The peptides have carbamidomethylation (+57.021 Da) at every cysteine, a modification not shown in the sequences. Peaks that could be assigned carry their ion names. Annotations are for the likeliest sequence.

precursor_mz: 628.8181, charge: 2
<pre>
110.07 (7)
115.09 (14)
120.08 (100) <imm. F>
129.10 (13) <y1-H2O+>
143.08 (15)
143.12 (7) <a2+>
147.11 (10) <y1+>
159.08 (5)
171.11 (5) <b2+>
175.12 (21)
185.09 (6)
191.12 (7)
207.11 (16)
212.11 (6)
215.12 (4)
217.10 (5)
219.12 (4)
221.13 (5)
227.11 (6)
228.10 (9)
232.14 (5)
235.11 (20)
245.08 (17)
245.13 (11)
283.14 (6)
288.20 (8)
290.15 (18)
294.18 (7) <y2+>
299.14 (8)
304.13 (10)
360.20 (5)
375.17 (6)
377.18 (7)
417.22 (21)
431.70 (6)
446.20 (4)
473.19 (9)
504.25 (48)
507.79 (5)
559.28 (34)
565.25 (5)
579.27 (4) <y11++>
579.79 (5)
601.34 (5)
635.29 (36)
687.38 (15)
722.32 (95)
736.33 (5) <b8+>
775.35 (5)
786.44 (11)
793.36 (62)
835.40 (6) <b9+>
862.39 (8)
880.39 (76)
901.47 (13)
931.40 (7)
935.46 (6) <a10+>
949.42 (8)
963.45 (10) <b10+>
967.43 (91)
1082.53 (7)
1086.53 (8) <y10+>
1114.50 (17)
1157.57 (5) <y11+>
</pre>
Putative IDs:
- VAGQDGSVVQFK plus a sodium ion in place of a proton (+21.982 Da), site not determined: 45%

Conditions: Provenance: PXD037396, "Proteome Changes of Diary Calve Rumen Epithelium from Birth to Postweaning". Sampled organism(s): Bos taurus. The sample: strain: Holstein; material: rumen epithelium. Proteins were proteolysed with trypsin. Spectra were recorded on Q Exactive HF using HCD fragmentation.